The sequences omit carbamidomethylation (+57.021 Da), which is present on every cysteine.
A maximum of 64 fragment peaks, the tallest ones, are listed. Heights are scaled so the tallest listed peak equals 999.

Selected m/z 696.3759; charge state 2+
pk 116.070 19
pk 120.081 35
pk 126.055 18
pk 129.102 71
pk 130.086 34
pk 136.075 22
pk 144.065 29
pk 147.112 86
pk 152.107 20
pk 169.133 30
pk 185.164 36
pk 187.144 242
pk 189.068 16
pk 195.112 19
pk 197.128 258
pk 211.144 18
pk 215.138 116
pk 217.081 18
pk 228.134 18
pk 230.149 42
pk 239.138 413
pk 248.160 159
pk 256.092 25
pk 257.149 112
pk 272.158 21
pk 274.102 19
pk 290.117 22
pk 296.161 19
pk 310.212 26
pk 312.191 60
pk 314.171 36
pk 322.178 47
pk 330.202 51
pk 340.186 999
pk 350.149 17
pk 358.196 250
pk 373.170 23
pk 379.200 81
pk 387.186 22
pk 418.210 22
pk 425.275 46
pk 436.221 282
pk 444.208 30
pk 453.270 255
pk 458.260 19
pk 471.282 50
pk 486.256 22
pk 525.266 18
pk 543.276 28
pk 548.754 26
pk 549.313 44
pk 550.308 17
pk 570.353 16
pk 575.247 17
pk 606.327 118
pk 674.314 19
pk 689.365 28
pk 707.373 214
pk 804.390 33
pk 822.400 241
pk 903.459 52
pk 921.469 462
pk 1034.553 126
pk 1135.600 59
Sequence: [Acetyl]-TLTIVDTGIGMTK - 50% / [Acetyl]-TLTLVDTGIGMTK - 50%
Peak annotations (first sequence): 116.070 (a1), 129.102 (y1-18), 130.086 (y1-17), 144.065 (b1), 147.112 (y1), 187.144 (int LT-28), 189.068 (int GM), 197.128 (int LT-18), 215.138 (int LT), 217.081 (int DT), 228.134 (int GIG), 230.149 (y2-18), 239.138 (b2-18), 248.160 (y2), 256.092 (int DTG-18), 257.149 (b2), 272.158 (int TGI), 274.102 (int DTG), 290.117 (int GMT), 330.202 (a3), 340.186 (b3-18), 358.196 (b3), 373.170 (int VDTG), 379.200 (y3), 387.186 (int DTGI), 418.210 (y4-18), 436.221 (y4), 453.270 (b4-18), 471.282 (b4), 570.353 (b5), 606.327 (y6), 689.365 (y7-18), 707.373 (y7), 804.390 (y8-18), 822.400 (y8), 903.459 (y9-18), 921.469 (y9), 1034.553 (y10), 1135.600 (y11)

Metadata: Source species: Homo sapiens. Conditions of this sample: run type: fraction series; material: post-mortem brain tissue; clinical group: dementia; fraction: ERLIC fraction 07. MS/MS fragmentation: HCD.